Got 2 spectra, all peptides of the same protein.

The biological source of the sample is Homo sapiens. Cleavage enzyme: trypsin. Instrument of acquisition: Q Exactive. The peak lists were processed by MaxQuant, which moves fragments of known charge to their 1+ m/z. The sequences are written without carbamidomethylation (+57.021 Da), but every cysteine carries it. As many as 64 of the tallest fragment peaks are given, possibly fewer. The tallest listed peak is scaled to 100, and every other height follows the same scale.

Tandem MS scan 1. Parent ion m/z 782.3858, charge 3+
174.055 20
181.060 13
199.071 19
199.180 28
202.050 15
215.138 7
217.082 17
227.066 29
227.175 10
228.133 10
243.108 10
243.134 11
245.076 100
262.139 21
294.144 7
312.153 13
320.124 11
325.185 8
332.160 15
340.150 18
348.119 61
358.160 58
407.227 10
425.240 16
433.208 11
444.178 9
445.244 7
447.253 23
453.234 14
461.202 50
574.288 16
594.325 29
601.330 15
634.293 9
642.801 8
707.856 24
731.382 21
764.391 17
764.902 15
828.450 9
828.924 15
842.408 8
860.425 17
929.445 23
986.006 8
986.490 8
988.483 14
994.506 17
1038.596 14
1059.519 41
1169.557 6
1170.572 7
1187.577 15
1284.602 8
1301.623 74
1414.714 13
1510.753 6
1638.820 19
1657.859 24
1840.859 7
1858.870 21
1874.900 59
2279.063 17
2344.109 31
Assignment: EDLIW[+31.9898]ELLNQAQEHFGKDK
Posterior probability: 90%
Assigned peaks:
199.180: LI-CO internal
215.138: EL-CO internal
217.082: a2
227.066: b2-H2O
227.175: LI internal
228.133: LN internal
243.108: NQ internal
243.134: EL internal
245.076: b2
262.139: y2
320.124: W[+31.9898]E-CO internal
332.160: IW[+31.9898] internal
340.150: b3-H2O
348.119: W[+31.9898]E internal
358.160: b3
445.244: LIW[+31.9898] internal
447.253: y4
453.234: b4-H2O
461.202: IW[+31.9898]E internal
574.288: LIW[+31.9898]E internal
594.325: y5
642.801: y11-NH3^2
707.856: y12^2
731.382: y6
764.391: y13^2
828.924: y14^2
842.408: y7-H2O
860.425: y7
929.445: y15-NH3^2
988.483: y8
1059.519: y9
1187.577: y10
1284.602: y11-NH3
1301.623: y11
1414.714: y12
1510.753: y13-NH3
1638.820: y14-H2O
1874.900: y15

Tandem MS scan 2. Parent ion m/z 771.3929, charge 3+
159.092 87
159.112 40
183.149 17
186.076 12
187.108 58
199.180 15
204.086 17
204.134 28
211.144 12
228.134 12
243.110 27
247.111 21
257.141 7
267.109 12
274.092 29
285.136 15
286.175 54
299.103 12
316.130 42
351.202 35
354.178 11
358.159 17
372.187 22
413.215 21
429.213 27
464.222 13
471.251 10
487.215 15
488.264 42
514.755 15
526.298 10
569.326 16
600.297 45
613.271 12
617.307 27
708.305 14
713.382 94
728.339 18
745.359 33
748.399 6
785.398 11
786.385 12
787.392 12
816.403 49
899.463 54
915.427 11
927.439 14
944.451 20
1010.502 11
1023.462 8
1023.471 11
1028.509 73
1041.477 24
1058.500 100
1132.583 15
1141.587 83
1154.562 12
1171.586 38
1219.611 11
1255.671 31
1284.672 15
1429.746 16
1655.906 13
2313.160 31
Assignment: GGKEDLIWELLNQAQEHFGK
Posterior probability: 99%
Assigned peaks:
159.092: imm(W)
187.108: y2-NH3
204.134: y2
228.134: LN internal
243.110: NQ internal
257.141: HF-CO internal
267.109: EH internal
285.136: HF internal
316.130: WE internal
351.202: y3
354.178: b4-H2O
358.159: EDL internal
372.187: b4
429.213: IWE internal
464.222: y8-NH3^2
487.215: b5
488.264: y4
514.755: b9^2
600.297: b6
617.307: y5
713.382: b7
728.339: y6-NH3
745.359: y6
816.403: y7
899.463: b8
927.439: y8-NH3
944.451: y8
1010.502: b9-H2O
1028.509: b9
1041.477: y9-NH3
1058.500: y9
1141.587: b10
1154.562: y10-NH3
1171.586: y10
1284.672: y11

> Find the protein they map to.
Serotransferrin (TF, P02787).

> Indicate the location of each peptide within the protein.
GGKEDLIWELLNQAQEHFGK (276-295), EDLIWELLNQAQEHFGKDK (279-297).

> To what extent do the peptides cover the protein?
3% (22 of 698 residues).